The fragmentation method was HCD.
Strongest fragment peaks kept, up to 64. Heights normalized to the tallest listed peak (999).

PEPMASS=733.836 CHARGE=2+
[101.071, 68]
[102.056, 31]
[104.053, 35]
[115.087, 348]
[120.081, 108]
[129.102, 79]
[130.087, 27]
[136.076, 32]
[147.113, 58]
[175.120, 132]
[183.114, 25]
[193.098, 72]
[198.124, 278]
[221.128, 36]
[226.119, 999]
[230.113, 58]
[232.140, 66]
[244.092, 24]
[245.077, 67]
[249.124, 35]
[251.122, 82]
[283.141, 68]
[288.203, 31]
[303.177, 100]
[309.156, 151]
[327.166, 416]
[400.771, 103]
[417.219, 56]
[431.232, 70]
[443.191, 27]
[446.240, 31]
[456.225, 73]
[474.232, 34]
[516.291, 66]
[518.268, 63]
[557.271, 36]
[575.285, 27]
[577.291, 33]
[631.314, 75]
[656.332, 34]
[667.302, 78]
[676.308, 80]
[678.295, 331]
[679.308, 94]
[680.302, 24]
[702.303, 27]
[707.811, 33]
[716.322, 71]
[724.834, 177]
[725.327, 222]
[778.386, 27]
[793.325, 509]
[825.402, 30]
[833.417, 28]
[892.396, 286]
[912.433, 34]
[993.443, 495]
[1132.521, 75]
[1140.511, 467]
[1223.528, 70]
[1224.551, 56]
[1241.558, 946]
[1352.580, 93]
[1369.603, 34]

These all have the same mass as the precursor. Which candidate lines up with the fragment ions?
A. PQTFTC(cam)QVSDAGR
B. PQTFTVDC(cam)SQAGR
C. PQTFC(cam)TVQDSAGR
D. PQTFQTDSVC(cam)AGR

B
b and y ions with a match: 12 for A, 15 for B, 11 for C and 10 for D.

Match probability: 99%
Explained peaks: imm. Q at 101.071, imm. F at 120.081, y1 at 175.120, a2 at 198.124, internal-TF-CO at 221.128, b2 at 226.119, internal-QT at 230.113, y2 at 232.140, internal-TF at 249.124, y3 at 303.177, b3-H2O at 309.156, b3 at 327.166, y4 at 431.232, a4 at 446.240, b4-H2O at 456.225, b4 at 474.232, y5 at 518.268, b5-H2O at 557.271, b5 at 575.285, y12-H2O++ at 676.308, y6 at 678.295, precursor-H2O++ at 724.834, precursor-NH3++ at 725.327, y7 at 793.325, y8 at 892.396, y9 at 993.443, y10 at 1140.511, y11 at 1241.558, y12-NH3 at 1352.580